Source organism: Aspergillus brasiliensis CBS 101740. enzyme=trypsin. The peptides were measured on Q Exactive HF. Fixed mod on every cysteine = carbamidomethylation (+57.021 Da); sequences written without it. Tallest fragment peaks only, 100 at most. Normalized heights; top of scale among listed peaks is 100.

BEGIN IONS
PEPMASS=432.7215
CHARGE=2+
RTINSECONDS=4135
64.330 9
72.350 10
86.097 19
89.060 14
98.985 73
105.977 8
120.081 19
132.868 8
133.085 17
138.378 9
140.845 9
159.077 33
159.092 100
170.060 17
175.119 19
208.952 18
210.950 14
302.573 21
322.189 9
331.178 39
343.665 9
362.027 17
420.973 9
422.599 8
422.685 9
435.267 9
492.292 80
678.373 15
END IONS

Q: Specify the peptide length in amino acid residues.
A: Number of residues: 7.

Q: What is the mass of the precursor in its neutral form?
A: 863.428 Da, which is the difference m/z − 1.00728 multiplied by 2.

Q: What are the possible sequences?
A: DAWGIFR
Est. probability: 99%
Runners-up: n/a

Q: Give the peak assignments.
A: imm(L/I) 86.097; imm(F) 120.081; a2 159.077; imm(W) 159.092; y1 175.119; y2 322.189; y5-NH3 2+ 331.178; y3 435.267; y4 492.292; y5 678.373